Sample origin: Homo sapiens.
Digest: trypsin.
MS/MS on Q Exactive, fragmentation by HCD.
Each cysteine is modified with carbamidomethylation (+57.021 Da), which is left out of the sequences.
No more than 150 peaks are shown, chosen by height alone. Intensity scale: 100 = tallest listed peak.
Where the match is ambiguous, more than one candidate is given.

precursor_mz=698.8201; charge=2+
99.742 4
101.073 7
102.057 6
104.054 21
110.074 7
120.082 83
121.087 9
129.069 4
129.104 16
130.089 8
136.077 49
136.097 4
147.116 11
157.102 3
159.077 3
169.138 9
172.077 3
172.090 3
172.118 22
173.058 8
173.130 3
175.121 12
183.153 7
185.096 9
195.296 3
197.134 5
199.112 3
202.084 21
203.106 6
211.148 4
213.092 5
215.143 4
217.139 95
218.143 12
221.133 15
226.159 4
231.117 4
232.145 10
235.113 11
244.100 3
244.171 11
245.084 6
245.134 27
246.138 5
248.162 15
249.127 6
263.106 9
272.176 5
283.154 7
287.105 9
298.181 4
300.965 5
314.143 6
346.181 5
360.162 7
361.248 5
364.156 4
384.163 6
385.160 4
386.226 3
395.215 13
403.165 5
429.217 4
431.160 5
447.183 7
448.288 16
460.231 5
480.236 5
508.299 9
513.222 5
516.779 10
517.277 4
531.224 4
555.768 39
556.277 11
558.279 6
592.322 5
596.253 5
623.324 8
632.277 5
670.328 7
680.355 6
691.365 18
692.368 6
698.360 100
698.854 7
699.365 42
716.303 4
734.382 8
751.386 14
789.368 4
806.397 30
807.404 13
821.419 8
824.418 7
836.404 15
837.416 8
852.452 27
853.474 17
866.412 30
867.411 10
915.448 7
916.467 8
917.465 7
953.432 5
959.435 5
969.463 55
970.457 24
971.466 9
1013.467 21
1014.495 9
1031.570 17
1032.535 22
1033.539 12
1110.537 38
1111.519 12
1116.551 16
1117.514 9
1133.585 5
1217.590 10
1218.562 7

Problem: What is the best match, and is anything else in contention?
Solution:
1. DGNPFDQDIYGR (confidence 0.99)

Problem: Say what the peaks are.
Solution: y1 +R at 175.12, y2 +G at 232.15, y3 +Y at 395.22, y4 +I at 508.30, y5 +D at 623.32, y6 +Q at 751.39, y7 +D at 866.41, y8 +F at 1013.47, y9 +P at 1110.54, y9²⁺ at 555.77, b2 +DG at 173.06, b3 +N at 287.11, b4 +P at 384.16, b5 +F at 531.22, b5-H2O at 513.22, int PFD at 360.16, immonium Q at 101.07, immonium F at 120.08, immonium Y at 136.08, immonium F iso1 at 121.09, y7 iso1 at 867.41

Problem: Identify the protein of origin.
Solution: Serpin H1 (SERPINH1, P50454), residues 362 to 373.

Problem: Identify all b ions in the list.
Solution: b2, b3, b4 and b5.

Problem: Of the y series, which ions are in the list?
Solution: y1, y2, y3, y4, y5, y6, y7, y8 and y9.